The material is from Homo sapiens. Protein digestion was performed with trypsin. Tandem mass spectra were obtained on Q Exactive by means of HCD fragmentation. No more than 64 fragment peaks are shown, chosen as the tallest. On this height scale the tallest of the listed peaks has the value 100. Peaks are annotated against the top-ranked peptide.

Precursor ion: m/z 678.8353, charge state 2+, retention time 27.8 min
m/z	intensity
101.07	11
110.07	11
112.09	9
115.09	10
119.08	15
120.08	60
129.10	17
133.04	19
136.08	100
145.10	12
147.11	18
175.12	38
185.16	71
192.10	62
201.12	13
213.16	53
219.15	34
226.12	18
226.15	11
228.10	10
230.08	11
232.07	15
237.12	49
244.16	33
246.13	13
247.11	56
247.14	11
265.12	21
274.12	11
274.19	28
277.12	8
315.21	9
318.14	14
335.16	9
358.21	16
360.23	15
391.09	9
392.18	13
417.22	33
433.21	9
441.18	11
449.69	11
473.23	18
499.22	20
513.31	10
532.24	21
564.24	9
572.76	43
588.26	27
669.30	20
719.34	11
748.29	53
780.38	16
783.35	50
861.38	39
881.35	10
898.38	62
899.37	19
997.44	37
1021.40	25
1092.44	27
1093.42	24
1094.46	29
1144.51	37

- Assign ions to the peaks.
  y1 +R 175.12, y3 +NQ 417.22, y4 +D 532.24, y5 +H 669.30, y5++ 335.16, y6 +N 783.35, y6++ 392.18, y7 +D 898.38, y7++ 449.69, y8 +V 997.44, y8++ 499.22, y9 +F 1144.51, y9++ 572.76, b2 +LV 213.16, b3 +F 360.23, y7-NH3 881.35, y7-NH3++ 441.18, y9-NH3++ 564.24, a2 185.16, Q immonium 101.07, H immonium 110.07, R-NH3 immonium 112.09, F immonium 120.08

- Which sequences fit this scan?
  LVFVDNHDNQR
How sure: near certain, 99%
Also possible: none close

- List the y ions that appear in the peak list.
  y1, y3, y4, y5, y6, y7, y8 and y9.

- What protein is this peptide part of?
  Pancreatic alpha-amylase (AMY2A, P04746), residues 308 to 318; the same sequence is also encoded elsewhere (other genes: 2).

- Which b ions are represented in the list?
  b2 and b3.